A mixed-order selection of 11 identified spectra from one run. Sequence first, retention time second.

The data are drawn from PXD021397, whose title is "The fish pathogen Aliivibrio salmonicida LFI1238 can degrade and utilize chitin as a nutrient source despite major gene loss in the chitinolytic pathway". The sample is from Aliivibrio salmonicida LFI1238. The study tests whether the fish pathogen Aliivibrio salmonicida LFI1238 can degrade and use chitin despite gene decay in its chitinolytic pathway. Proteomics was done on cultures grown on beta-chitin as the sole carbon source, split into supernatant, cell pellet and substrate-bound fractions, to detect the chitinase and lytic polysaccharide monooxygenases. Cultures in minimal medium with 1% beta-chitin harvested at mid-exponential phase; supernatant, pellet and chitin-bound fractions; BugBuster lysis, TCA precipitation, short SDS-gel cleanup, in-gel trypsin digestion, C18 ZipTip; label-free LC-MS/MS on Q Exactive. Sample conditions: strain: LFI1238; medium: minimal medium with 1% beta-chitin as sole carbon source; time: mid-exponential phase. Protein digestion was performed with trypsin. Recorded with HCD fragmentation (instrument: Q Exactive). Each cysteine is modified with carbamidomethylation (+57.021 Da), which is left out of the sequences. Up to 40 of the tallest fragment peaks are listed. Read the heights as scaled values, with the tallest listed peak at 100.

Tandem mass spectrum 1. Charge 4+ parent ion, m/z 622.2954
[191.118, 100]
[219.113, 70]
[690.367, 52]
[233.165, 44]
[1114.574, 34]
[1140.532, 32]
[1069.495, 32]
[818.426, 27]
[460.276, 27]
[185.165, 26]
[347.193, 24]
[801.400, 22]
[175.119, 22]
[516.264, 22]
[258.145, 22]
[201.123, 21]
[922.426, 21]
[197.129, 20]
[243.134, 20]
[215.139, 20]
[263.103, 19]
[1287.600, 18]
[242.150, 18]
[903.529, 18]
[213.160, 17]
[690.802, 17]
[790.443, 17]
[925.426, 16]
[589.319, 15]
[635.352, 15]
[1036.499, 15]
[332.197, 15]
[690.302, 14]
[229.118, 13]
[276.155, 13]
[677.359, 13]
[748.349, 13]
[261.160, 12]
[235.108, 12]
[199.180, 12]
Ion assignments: 185.165 int(LV-CO) | 191.118 a_2 | 213.160 int(LV) | 215.139 int(EL-CO) | 219.113 b_2 | 233.165 int(FL-CO) | 243.134 int(EL) | 258.145 y_2-H2O | 261.160 int(FL) | 276.155 y_2 | 332.197 b_3 | 347.193 y_3 | 460.276 y_4 | 589.319 y_5 | 690.367 y_6 | 801.400 y_7-NH3 | 818.426 y_7 | 1036.499 y_9 | 1069.495 b_10 | 1140.532 b_11 | 1287.600 b_12
Peptide call: AFLVDEHAADAFYSMQTELAEK
Confidence: 0.99
RT: 49.9 min

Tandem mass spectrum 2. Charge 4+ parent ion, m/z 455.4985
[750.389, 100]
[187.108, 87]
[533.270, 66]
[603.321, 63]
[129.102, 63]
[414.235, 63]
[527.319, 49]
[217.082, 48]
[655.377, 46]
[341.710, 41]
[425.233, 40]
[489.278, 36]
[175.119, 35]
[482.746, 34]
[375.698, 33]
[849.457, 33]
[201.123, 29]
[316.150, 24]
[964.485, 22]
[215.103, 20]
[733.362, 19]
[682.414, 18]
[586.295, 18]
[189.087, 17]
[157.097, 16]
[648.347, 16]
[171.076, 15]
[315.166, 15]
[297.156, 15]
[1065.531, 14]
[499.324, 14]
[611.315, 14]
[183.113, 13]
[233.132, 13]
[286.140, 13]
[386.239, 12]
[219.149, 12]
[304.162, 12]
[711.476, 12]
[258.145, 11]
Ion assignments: 129.102 int(GV-CO) | 157.097 int(GV) | 175.119 y_1 | 183.113 b_2-NH3 | 187.108 int(DV-CO) | 189.087 int(TD-CO) | 201.123 int(VT) | 215.103 int(DV) | 217.082 int(TD) | 258.145 int(KE) | 286.140 int(ADV) | 297.156 b_3-H2O | 304.162 y_2 | 315.166 b_3 | 316.150 int(VTD) | 375.698 y_6++ | 386.239 a_4 | 414.235 b_4 | 425.233 y_7++ | 482.746 y_8++ | 489.278 y_4 | 499.324 a_5 | 527.319 b_5 | 533.270 y_9++ | 586.295 y_5-NH3 | 603.321 y_5 | 611.315 y_11++ | 655.377 b_7 | 733.362 y_6-NH3 | 750.389 y_6 | 849.457 y_7 | 964.485 y_8 | 1065.531 y_9
Peptide call: KADVLAGVTDVFNGKER
Confidence: 0.99
RT: 29.1 min

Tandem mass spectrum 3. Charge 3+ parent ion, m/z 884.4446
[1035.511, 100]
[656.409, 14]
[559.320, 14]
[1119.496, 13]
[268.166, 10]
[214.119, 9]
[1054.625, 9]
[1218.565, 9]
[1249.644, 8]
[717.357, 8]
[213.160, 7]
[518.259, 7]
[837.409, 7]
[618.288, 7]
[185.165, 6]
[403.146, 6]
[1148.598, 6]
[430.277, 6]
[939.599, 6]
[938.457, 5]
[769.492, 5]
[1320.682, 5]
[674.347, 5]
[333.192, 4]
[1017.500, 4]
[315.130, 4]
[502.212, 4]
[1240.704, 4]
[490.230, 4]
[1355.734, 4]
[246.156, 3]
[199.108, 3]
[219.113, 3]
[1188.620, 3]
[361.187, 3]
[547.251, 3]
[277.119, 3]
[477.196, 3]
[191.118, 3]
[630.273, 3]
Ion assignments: 185.165 int(VL-CO) | 191.118 int(AF-CO) | 199.108 int(PT) | 213.160 int(VL) | 214.119 b_3 | 219.113 int(AF) | 246.156 y_2 | 277.119 int(FE) | 333.192 a_4 | 361.187 b_4 | 403.146 int(TDAD) | 430.277 y_4 | 477.196 int(PTYD) | 490.230 b_5 | 518.259 y_9++ | 547.251 b_6 | 559.320 y_5 | 618.288 b_7 | 674.347 y_6 | 717.357 b_8 | 837.409 y_7 | 938.457 y_8 | 1017.500 y_9-H2O | 1035.511 y_9 | 1119.496 b_12 | 1148.598 y_10 | 1218.565 b_13 | 1249.644 y_11 | 1320.682 y_12
Peptide call: AAAFEGAVTDADVLATLPTYDEAIAR
Confidence: 0.99
RT: 58.2 min

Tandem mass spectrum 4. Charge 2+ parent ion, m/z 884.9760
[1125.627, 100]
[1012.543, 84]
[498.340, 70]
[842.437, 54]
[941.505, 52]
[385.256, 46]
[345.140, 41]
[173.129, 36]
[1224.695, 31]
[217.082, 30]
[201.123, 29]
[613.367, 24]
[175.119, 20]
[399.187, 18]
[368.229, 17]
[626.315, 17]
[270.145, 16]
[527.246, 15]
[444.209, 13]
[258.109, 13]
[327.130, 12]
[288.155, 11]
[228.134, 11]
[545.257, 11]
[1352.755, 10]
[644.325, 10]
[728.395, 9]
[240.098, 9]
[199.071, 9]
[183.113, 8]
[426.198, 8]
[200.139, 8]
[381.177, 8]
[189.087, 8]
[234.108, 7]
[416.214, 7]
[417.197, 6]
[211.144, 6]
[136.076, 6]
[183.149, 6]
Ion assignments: 173.129 a_2 | 175.119 y_1 | 183.113 b_2-H2O | 183.149 int(LP-CO) | 189.087 int(SE-CO) | 199.071 int(SE-H2O) | 200.139 int(QV-CO) | 201.123 b_2 | 211.144 int(LP) | 217.082 int(SE) | 228.134 int(QV) | 240.098 int(EQ-H2O) | 258.109 int(EQ) | 270.145 b_3-H2O | 288.155 b_3 | 327.130 int(SEQ-H2O) | 345.140 int(SEQ) | 368.229 y_3-NH3 | 385.256 y_3 | 399.187 b_4-H2O | 417.197 b_4 | 444.209 int(SEQV) | 498.340 y_4 | 527.246 b_5-H2O | 545.257 b_5 | 613.367 y_5 | 626.315 b_6-H2O | 644.325 b_6 | 728.395 y_6 | 842.437 y_7 | 941.505 y_8 | 1012.543 y_9 | 1125.627 y_10 | 1224.695 y_11 | 1352.755 y_12
Peptide call: SLSEQVLAVNDDLPIR
Confidence: 0.99
RT: 44.7 min

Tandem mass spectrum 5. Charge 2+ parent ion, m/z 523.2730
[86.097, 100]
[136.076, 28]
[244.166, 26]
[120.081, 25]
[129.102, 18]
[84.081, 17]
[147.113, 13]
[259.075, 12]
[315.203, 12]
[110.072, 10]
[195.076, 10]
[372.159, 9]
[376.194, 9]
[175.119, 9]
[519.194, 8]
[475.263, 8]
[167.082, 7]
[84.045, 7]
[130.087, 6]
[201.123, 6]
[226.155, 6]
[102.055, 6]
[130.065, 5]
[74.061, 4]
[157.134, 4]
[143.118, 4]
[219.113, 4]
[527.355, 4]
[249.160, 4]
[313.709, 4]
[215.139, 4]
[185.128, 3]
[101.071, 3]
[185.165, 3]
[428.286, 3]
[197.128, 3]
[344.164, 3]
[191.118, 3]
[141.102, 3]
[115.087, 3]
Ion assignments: 84.045 a_1 | 84.081 Imm-K-NH3 | 86.097 Imm-L/I | 101.071 Imm-Q | 129.102 y_1-H2O | 130.087 y_1-NH3 | 147.113 y_1 | 157.134 int(LA-CO) | 185.128 int(LA) | 195.076 b_2-CH4SO | 226.155 y_2-H2O | 244.166 y_2 | 259.075 b_2 | 315.203 y_3 | 344.164 a_3 | 372.159 b_3 | 428.286 y_4 | 519.194 b_4 | 527.355 y_5
Peptide call: [Gln->pyro-Glu]-QM[Oxidation]IM[Oxidation]VLAPK
Confidence: 0.99
RT: 36.8 min

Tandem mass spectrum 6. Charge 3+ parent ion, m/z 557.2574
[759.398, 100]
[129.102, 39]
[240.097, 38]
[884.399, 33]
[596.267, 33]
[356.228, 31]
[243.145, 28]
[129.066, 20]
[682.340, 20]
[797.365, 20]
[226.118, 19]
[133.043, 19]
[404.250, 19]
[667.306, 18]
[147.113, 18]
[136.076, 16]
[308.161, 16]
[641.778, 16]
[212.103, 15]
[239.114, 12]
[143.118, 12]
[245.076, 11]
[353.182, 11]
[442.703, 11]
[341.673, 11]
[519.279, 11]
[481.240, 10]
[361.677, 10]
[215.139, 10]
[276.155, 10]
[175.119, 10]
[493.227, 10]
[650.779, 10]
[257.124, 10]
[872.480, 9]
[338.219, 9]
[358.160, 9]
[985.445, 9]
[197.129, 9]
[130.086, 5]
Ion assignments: 129.102 y_1-H2O | 130.086 y_1-NH3 | 136.076 Imm-Y | 147.113 y_1 | 239.114 b_2-H2O | 240.097 b_2-NH3 | 245.076 int(ED) | 257.124 b_2 | 276.155 y_2 | 341.673 y_5++ | 353.182 b_3-NH3 | 358.160 int(IED) | 404.250 y_3 | 442.703 y_7++ | 481.240 b_4-H2O | 493.227 y_8++ | 519.279 y_4 | 596.267 b_5-H2O | 641.778 y_11-H2O++ | 650.779 y_11++ | 667.306 b_6-H2O | 682.340 y_5 | 797.365 y_6 | 884.399 y_7 | 985.445 y_8
Peptide call: QQIEDATSDYDKEK
Confidence: 0.99
RT: 13.5 min

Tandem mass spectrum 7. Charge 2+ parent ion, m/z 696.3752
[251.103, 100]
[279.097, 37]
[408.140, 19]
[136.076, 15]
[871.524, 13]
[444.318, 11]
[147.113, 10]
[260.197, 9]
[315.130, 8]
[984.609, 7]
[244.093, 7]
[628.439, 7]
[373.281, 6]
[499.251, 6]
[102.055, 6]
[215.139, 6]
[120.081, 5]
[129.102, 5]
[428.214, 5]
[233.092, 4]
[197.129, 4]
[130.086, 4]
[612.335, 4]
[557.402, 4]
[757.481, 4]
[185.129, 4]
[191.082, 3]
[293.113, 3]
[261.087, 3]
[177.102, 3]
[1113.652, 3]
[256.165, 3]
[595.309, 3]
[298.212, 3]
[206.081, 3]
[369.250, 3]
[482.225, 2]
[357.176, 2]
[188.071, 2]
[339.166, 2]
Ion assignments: 102.055 Imm-E | 129.102 y_1-H2O | 130.086 y_1-NH3 | 136.076 Imm-Y | 147.113 y_1 | 185.129 int(AI) | 244.093 int(NE) | 251.103 a_2 | 256.165 int(AIA) | 260.197 y_2 | 261.087 b_2-H2O | 279.097 b_2 | 293.113 int(YE) | 298.212 int(IAL) | 315.130 int(NEA) | 339.166 int(EIN-H2O) | 357.176 int(EIN) | 369.250 int(AIAL) | 373.281 y_3 | 408.140 b_3 | 428.214 int(INEA) | 444.318 y_4 | 557.402 y_5 | 628.439 y_6 | 757.481 y_7 | 871.524 y_8 | 984.609 y_9 | 1113.652 y_10
Peptide call: DYEINEAIALLK
Confidence: 0.99
RT: 54.0 min

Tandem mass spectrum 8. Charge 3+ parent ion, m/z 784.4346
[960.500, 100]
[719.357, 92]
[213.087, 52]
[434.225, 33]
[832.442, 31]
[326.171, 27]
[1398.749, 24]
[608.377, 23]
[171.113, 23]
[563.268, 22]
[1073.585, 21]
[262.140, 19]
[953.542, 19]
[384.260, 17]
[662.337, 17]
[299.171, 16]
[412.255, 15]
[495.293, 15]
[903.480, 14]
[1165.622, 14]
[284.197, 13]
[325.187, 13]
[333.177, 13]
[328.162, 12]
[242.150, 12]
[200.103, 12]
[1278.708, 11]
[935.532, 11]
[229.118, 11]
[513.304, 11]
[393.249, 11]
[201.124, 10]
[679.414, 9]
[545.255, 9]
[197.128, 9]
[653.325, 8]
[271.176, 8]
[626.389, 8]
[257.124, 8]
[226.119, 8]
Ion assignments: 171.113 b_2 | 200.103 int(AQ) | 201.124 int(DL-CO) | 213.087 int(PD) | 226.119 int(QP) | 229.118 int(DL) | 242.150 int(LGA) | 257.124 int(QQ) | 262.140 y_2 | 284.197 b_3 | 299.171 int(GALG) | 326.171 int(PDL) | 328.162 int(AQQ) | 333.177 y_3 | 384.260 a_5 | 412.255 b_5 | 434.225 y_4 | 495.293 b_6-H2O | 513.304 b_6 | 545.255 y_5-H2O | 563.268 y_5 | 608.377 b_7-H2O | 626.389 b_7 | 662.337 y_6 | 679.414 b_8-H2O | 719.357 y_7 | 832.442 y_8 | 903.480 y_9 | 935.532 b_10-H2O | 953.542 b_10 | 960.500 y_10 | 1073.585 y_11 | 1165.622 b_12 | 1278.708 b_13 | 1398.749 y_14
Peptide call: GILGATIAQQPDLIGALGVETADK
Confidence: 0.99
RT: 56.5 min

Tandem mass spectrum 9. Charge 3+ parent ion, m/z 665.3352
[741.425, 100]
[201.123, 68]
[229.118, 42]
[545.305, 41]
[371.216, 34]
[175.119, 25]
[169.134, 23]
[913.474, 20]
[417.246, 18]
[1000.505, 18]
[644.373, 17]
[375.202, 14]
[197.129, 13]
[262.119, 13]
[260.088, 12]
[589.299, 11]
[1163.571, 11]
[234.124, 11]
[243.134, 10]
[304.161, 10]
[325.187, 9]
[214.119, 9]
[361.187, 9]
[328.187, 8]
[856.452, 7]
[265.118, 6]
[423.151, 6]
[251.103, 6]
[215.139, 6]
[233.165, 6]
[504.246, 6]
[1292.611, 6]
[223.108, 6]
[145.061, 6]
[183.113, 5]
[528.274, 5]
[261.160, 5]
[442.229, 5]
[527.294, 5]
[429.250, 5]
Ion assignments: 145.061 int(SG) | 169.134 int(PV-CO) | 175.119 y_1 | 197.129 int(PV) | 201.123 a_2 | 214.119 int(VN) | 215.139 int(LE-CO) | 223.108 int(YS-CO) | 229.118 b_2 | 233.165 int(FL-CO) | 234.124 int(NF-CO) | 243.134 int(LE) | 251.103 int(YS) | 260.088 int(SGD) | 261.160 int(FL) | 262.119 int(NF) | 304.161 y_2 | 325.187 int(PVQ) | 328.187 b_3 | 361.187 int(VNF) | 371.216 y_6++ | 375.202 int(NFL) | 417.246 y_3 | 423.151 int(YSGD) | 442.229 b_4 | 504.246 int(NFLE) | 527.294 y_4-H2O | 528.274 y_4-NH3 | 545.305 y_4 | 589.299 b_5 | 644.373 y_5 | 741.425 y_6 | 856.452 y_7 | 913.474 y_8 | 1000.505 y_9 | 1163.571 y_10 | 1292.611 y_11
Peptide call: DLVNFLEYSGDPVQLER
Confidence: 0.99
RT: 61.2 min

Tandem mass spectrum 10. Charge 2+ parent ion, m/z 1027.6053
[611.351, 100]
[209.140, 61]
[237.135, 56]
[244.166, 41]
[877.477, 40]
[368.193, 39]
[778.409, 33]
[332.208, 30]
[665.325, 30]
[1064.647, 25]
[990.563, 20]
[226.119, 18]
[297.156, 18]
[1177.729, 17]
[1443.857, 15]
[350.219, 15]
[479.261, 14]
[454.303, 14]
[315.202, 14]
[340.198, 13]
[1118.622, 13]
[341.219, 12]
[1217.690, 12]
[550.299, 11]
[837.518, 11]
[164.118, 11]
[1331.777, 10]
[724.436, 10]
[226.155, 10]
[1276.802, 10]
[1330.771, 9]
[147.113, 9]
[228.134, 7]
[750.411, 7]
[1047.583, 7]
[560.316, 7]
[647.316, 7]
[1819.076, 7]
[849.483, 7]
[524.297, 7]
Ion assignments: 147.113 y_1 | 209.140 a_2 | 226.119 int(PGA) | 226.155 y_2-H2O | 228.134 int(GAV) | 237.135 b_2 | 244.166 y_2 | 297.156 int(PGAA) | 315.202 y_3 | 332.208 b_3-H2O | 341.219 int(VIGA) | 350.219 b_3 | 368.193 int(PGAAA) | 479.261 b_4 | 524.297 b_10++ | 550.299 b_5 | 611.351 y_7 | 647.316 b_6-H2O | 665.325 b_6 | 724.436 y_8 | 750.411 a_7 | 778.409 b_7 | 837.518 y_9 | 849.483 a_8 | 877.477 b_8 | 990.563 b_9 | 1047.583 b_10 | 1064.647 y_12 | 1118.622 b_11 | 1177.729 y_13 | 1217.690 b_12 | 1276.802 y_14 | 1330.771 b_13 | 1331.777 b_13 13C | 1443.857 b_14
Peptide call: HVLEADLVIGAVLIPGAAAPK
Confidence: 0.99
RT: 52.3 min

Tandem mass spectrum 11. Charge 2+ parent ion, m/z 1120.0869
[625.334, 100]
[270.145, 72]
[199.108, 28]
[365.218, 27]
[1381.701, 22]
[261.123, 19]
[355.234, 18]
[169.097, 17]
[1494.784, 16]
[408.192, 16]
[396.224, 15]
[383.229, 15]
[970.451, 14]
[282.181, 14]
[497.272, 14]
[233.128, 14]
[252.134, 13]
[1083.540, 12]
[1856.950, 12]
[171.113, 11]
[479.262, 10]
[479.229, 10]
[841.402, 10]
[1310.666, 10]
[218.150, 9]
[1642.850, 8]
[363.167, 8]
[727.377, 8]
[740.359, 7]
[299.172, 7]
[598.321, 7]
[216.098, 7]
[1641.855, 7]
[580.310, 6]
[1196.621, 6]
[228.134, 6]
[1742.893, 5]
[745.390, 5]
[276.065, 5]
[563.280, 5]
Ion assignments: 169.097 int(PA) | 171.113 a_2 | 199.108 b_2 | 216.098 int(NT) | 218.150 y_2 | 228.134 int(IN) | 233.128 int(PY-CO) | 252.134 b_3-H2O | 261.123 int(PY) | 270.145 b_3 | 282.181 int(PAI) | 299.172 int(AIN) | 355.234 a_4 | 363.167 int(NTF) | 365.218 y_3 | 383.229 b_4 | 396.224 int(PAIN) | 408.192 int(PYF) | 479.229 int(PYFA) | 479.262 b_5-H2O | 497.272 b_5 | 580.310 b_6-H2O | 598.321 b_6 | 625.334 y_5 | 727.377 b_7-H2O | 740.359 y_6 | 745.390 b_7 | 841.402 y_7 | 970.451 y_8 | 1083.540 y_9 | 1196.621 y_10 | 1310.666 y_11 | 1381.701 y_12 | 1494.784 y_13 | 1641.855 y_14 | 1642.850 y_14 13C | 1742.893 y_15 | 1856.950 y_16
Peptide call: TPAINTFIANLIETDPYFAK
Confidence: 0.99
RT: 69.6 min